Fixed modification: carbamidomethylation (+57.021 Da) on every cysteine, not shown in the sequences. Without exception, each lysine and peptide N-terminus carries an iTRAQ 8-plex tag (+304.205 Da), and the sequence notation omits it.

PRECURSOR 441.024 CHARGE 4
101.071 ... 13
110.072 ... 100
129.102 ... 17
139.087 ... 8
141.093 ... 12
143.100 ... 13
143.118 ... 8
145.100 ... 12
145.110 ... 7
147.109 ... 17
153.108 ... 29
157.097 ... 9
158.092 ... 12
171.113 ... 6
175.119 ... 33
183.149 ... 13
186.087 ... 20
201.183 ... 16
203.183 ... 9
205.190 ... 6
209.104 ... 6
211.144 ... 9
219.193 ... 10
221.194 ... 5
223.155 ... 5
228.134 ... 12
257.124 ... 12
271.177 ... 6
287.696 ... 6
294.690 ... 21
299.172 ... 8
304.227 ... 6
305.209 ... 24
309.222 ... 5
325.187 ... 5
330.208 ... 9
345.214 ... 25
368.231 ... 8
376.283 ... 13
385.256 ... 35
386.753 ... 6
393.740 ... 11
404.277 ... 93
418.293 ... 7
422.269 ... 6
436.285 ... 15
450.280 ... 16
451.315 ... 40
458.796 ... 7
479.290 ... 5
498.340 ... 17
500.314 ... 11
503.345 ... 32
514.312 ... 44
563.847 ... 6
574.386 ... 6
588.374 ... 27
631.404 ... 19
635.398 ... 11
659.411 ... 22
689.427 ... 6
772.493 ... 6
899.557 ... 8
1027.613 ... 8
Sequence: LRDPLQVHLPLR
Estimated probability: 99%
Share of listed intensity explained: 36%
Bonds covered: 9 of 11
From protein: Calcium uniporter protein, mitochondrial (MCU, Q8NE86)
Organism: Homo sapiens
Order taken from the database: R2-D3, P10-L11
Identified fragments:
101.071,imm(Q)
110.072,imm(H)
158.092,y1-NH3
175.119,y1
271.177,y2-NH3
345.214,b3²⁺
368.231,y3-NH3
385.256,y3
393.740,b4²⁺
418.293,b1
450.280,b5²⁺
498.340,y4
514.312,b6²⁺
563.847,b7²⁺
635.398,y5
689.427,b3
899.557,b5
1027.613,b6

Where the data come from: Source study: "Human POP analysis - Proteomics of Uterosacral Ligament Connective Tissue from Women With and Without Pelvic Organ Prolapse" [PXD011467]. In terms of species, the sample is from Homo sapiens. The sample: material: uterosacral ligament connective tissue. The digesting enzyme was trypsin. Which instrument? Q Exactive.